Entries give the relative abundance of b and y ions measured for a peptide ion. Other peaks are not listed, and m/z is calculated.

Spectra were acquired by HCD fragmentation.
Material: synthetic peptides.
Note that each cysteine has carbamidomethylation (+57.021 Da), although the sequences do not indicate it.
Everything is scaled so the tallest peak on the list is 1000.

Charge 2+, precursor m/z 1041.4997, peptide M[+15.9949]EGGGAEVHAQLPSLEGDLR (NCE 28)
175.1190/72 <y(1)>
277.0853/15 <b(2)>
288.2030/614 <y(2)>
460.2514/167 <y(4)>
589.2940/78 <y(5)>
648.2294/138 <b(7)>
668.3544/75 <y(12) 2+>
717.8886/18 <y(13) 2+>
747.2978/137 <b(8)>
782.4099/26 <y(14) 2+>
789.4101/20 <y(7)>
817.9285/14 <y(15) 2+>
846.4392/29 <y(16) 2+>
874.9500/70 <y(17) 2+>
884.3567/275 <b(9)>
886.4629/1000 <y(8)>
903.4607/330 <y(18) 2+>
955.3938/147 <b(10)>
999.5469/278 <y(9)>
1083.4524/236 <b(11)>
1127.6055/241 <y(10)>
1196.5365/406 <b(12)>
1198.6426/350 <y(11)>
1335.7015/334 <y(12)>
1434.7699/99 <y(13)>
1622.7479/24 <b(16)>
1794.7963/74 <b(18)>

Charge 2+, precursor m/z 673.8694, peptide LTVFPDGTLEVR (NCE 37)
175.1190/152 <y(1)>
215.1390/259 <b(2)>
274.1874/270 <y(2)>
314.2074/47 <b(3)>
403.2299/39 <y(3)>
443.7351/244 <y(8) 2+>
461.2758/7 <b(4)>
516.3140/55 <y(4)>
517.2693/37 <y(9) 2+>
617.3617/28 <y(5)>
674.3832/730 <y(6)>
730.3770/6 <b(7)>
789.4101/232 <y(7)>
831.4247/2 <b(8)>
886.4629/1000 <y(8)>
1033.5312/215 <y(9)>
1132.5997/90 <y(10)>
1233.6473/16 <y(11)>

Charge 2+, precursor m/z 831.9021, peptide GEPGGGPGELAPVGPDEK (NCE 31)
147.1128/61 <y(1)>
187.0713/39 <b(2)>
276.1554/146 <y(2)>
284.1241/60 <b(3)>
341.1456/39 <b(4)>
391.1823/27 <y(3)>
398.1670/39 <b(5)>
455.1885/89 <b(6)>
488.2351/134 <y(4)>
545.2566/400 <y(5)>
552.2413/149 <b(7)>
604.8115/58 <y(12) 2+>
609.2627/14 <b(8)>
633.3223/18 <y(13) 2+>
644.3250/44 <y(6)>
661.8329/15 <y(14) 2+>
690.3437/18 <y(15) 2+>
738.3053/25 <b(9)>
738.8701/1000 <y(16) 2+>
741.3777/843 <y(7)>
812.4149/294 <y(8)>
851.3893/20 <b(10)>
922.4265/46 <b(11)>
925.4989/164 <y(9)>
1054.5415/32 <y(10)>
1111.5630/43 <y(11)>
1208.6157/195 <y(12)>
1265.6372/55 <y(13)>
1322.6587/45 <y(14)>
1379.6802/56 <y(15)>
1476.7329/29 <y(16)>

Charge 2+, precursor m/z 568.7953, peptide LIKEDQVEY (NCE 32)
182.0812/1000 <y(1)>
227.1754/134 <b(2)>
311.1237/72 <y(2)>
355.2704/20 <b(3)>
364.2029/74 <b(6) 2+>
484.3130/87 <b(4)>
599.3399/128 <b(5)>
727.3985/587 <b(6)>
826.4669/293 <b(7)>
910.4153/299 <y(7)>
955.5095/119 <b(8)>
1023.4993/53 <y(8)>

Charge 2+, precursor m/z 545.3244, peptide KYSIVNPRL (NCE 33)
132.1019/4 <y(1)>
288.2030/3 <y(2)>
292.1656/96 <b(2)>
299.6872/3 <y(5) 2+>
379.1976/26 <b(3)>
385.2558/90 <y(3)>
479.7771/18 <b(8) 2+>
481.2769/5 <y(8) 2+>
492.2816/17 <b(4)>
499.2987/113 <y(4)>
591.3501/12 <b(5)>
598.3671/254 <y(5)>
705.3930/12 <b(6)>
711.4512/150 <y(6)>
798.4832/1000 <y(7)>
802.4457/3 <b(7)>
961.5466/632 <y(8)>